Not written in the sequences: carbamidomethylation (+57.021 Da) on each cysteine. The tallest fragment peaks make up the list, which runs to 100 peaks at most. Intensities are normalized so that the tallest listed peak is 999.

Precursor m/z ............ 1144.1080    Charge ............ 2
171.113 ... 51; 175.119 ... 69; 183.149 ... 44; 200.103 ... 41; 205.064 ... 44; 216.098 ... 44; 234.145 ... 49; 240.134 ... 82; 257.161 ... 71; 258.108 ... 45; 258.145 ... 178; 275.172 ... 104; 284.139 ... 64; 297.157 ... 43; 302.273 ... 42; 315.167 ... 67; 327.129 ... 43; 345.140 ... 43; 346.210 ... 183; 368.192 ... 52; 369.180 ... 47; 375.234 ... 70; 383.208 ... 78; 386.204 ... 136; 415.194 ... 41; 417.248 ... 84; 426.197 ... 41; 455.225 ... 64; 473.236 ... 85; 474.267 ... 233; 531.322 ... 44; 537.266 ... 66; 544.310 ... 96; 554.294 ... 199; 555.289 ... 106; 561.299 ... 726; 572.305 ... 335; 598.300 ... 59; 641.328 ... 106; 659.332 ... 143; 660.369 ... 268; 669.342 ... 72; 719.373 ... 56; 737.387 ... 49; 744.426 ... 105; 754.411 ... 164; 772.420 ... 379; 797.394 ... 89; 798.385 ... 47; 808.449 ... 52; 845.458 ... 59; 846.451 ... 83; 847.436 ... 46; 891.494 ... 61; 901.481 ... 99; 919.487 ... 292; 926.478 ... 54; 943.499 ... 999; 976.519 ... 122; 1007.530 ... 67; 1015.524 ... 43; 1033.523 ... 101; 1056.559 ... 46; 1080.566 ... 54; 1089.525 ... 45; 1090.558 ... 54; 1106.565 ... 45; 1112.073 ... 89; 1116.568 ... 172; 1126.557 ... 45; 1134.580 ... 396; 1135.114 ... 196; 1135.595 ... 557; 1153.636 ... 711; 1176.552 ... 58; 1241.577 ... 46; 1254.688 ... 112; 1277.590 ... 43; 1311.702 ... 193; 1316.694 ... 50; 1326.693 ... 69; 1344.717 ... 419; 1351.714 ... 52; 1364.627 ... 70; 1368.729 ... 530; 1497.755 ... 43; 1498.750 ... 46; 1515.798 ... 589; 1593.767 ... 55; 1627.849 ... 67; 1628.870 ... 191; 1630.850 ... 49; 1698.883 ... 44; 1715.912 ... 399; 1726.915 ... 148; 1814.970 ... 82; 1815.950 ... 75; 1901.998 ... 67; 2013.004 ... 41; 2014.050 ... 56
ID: KEQSVSIFGGTPLPWVSGAAQK
Confidence: almost certain, 99%
Mods: none
Calculated mass: 2286.2008 Da
Precursor mass error: +0.3 ppm
Matched intensity: 81%
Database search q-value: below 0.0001
Species: Ectocarpus siliculosus
Measured neutral mass: 2286.201 Da
Order taken from the database: K1-E2, P12-L13, Q21-K22
Matched peaks: {"y2": 275.17, "y3": 346.21, "y4": 417.25, "y5": 474.27, "y6": 561.30, "y7": 660.37, "y8": 846.45, "y9": 943.50, "y11": 1153.64, "y12": 1254.69, "y13": 1311.70, "y14": 1368.73, "y15": 1515.80, "y16": 1628.87, "y17": 1715.91, "y18": 1814.97, "y19": 1902.00, "b2": 258.15, "b3": 386.20, "b4": 473.24, "b5": 572.31, "b6": 659.33, "b7": 772.42, "b8": 919.49, "b9": 976.52, "b10": 1033.52, "b11": 1134.58, "b13": 1344.72, "b15": 1627.85, "b16": 1726.92, "y2-H2O": 257.16, "y9-NH3": 926.48, "y17-NH3": 1698.88, "b2-H2O": 240.13, "b3-H2O": 368.19, "b3-NH3": 369.18, "b4-H2O": 455.23, "b5-H2O": 554.29, "b6-H2O": 641.33, "b7-H2O": 754.41, "b8-H2O": 901.48, "b11-H2O": 1116.57, "a5": 544.31, "a7": 744.43, "a8": 891.49, "prec-NH3++": 1135.60, "internal AQ": 200.10, "internal QS": 216.10, "internal EQ": 258.11, "internal PW": 284.14, "internal QSV-H2O": 297.16, "internal QSV": 315.17, "internal EQS-H2O": 327.13, "internal EQS": 345.14, "internal PWV": 383.21, "internal PWVSGA": 598.30}

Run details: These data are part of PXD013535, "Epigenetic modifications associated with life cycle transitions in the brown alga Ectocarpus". Species sampled: Ectocarpus siliculosus. Conditions of this sample: strain: Ec32; material: histones from isolated nuclei; extract: acid-extracted histones, SDS-PAGE gel band, protease digest. Protein cleavage by trypsin. Which instrument and fragmentation? Q Exactive HF-X and HCD.